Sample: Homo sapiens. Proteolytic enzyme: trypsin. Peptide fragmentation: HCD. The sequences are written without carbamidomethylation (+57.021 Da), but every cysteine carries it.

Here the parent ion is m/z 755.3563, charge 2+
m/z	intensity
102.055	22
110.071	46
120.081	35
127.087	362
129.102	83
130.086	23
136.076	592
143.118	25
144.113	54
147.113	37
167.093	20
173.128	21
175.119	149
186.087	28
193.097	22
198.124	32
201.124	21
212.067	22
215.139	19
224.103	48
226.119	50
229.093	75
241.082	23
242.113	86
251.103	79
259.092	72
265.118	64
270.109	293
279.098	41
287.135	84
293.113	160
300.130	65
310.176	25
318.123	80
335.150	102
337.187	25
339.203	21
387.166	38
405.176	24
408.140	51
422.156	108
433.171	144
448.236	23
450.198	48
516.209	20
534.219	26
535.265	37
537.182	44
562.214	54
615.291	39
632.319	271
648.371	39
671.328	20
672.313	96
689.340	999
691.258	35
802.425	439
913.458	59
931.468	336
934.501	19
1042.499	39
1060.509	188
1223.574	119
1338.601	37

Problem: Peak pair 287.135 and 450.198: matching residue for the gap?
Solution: It works out to 163.063, which fits tyrosine (Y) (residue mass 163.063).

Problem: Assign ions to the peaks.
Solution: immonium E at 102.055; immonium Y at 136.076; a1 at 144.113; internal SI-28 at 173.128; y1 at 175.119; internal SI at 201.124; internal GPS-18 at 224.103; internal EE-18 at 241.082; internal GPS at 242.113; internal DY-28 at 251.103; internal EE at 259.092; internal YE-28 at 265.118; b2-17 at 270.109; internal DY at 279.098; b2 at 287.135; internal YE at 293.113; y2-17 at 318.123; y2 at 335.150; internal DYE at 408.140; internal YEE at 422.156; b3-17 at 433.171; y3 at 448.236; b3 at 450.198; y4 at 535.265; internal DYEE at 537.182; b4-17 at 562.214; y5-17 at 615.291; y5 at 632.319; y6-18 at 671.328; y6-17 at 672.313; y6 at 689.340; b5-17 at 691.258; y7 at 802.425; y8-18 at 913.458; y8 at 931.468; y9-18 at 1042.499; y9 at 1060.509; y10 at 1223.574; y11 at 1338.601

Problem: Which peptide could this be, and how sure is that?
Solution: [Carbamyl]-KDYEEIGPSICR
How sure: 0.99
Close rivals: none found

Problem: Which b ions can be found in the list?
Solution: b2 and b3.

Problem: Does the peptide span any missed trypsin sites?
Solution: Cleavage did not occur after K1; the total is 1.

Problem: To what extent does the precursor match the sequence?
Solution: Error +3.4 ppm vs. calculated m/z 755.3537.

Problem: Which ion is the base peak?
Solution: The peak at m/z 689.340 belongs to y6, i.e. the last 6 residues (GPSICR), charge 1+.